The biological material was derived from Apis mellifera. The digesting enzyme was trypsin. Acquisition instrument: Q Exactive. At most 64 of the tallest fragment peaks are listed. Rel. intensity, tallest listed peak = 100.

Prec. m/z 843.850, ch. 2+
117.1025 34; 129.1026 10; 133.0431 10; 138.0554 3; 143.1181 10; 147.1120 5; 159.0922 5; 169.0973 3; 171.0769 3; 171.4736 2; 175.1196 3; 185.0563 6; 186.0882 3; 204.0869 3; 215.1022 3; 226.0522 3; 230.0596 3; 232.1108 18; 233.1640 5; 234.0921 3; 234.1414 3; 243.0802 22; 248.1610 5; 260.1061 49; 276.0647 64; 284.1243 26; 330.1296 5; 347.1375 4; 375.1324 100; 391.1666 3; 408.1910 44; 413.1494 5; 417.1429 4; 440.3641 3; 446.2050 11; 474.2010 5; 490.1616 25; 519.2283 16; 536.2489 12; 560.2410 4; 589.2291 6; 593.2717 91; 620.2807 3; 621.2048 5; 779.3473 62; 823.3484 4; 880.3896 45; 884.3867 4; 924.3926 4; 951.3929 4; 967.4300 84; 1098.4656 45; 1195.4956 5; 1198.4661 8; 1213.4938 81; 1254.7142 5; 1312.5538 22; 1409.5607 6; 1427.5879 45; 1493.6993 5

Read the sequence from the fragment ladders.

Since the precursor at m/z 843.850 has charge 2+, its neutral mass is 1685.685 Da.

Beginning at water plus a proton (19.018), read the y ions from the C-terminus:
y1 147.1120: +128.0942 = K
y2 248.1610: +101.0490 = T
y3 408.1910: +160.0300 = C(+57.02)
y4 536.2489: +128.0579 = Q
y5 593.2717: +57.0228 = G
y6 779.3473: +186.0756 = W
y7 880.3896: +101.0423 = T
y8 967.4300: +87.0404 = S
y9 1098.4656: +131.0356 = M
y10 1213.4938: +115.0282 = D
y11 1312.5538: +99.0600 = V
y12 1427.5879: +115.0341 = D
Step from the final y ion to the whole peptide (MH+): 259.10 = tentatively C(+57.02) + V, or M + Q, order unknown

Reading from the N-terminal end, the b series starts at a proton (1.007):
b2 260.1061: +259.0988 = tentatively C(+57.02) + V, or M + Q, order unknown
b3 375.1324: +115.0263 = D
b4 474.2010: +99.0686 = V
b5 589.2291: +115.0281 = D

Result: [259.0988 Da]DVDMSTWGQC[Carbamidomethyl]TK, incomplete where a mass is shown.

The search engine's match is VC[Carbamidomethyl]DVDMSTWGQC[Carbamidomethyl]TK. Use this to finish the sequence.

VC[Carbamidomethyl] accounts for the 259.0988 gap (calc. 259.099).
The whole peptide comes to 1685.685 Da, against 1685.685 measured.

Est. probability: 0.99
Peak identities:
375.1324  b3
593.2717  y5
967.4300  y8
1213.4938  y10
276.0647  int(C[Carbamidomethyl]D)
779.3473  y6
260.1061  b2
880.3896  y7
1427.5879  y12
1098.4656  y9
408.1910  y3
490.1616  int(C[Carbamidomethyl]DVD)
1312.5538  y11
232.1108  a2
519.2283  y4-NH3
536.2489  y4
446.2050  a4
133.0431  C(cam) immonium
129.1026  y1-H2O
589.2291  b5
1195.4956  y10-H2O
248.1610  y2
147.1120  y1
330.1296  int(DVD)
159.0922  W immonium
474.2010  b4
347.1375  a3
215.1022  int(DV)
186.0882  int(GQ)
391.1666  y3-NH3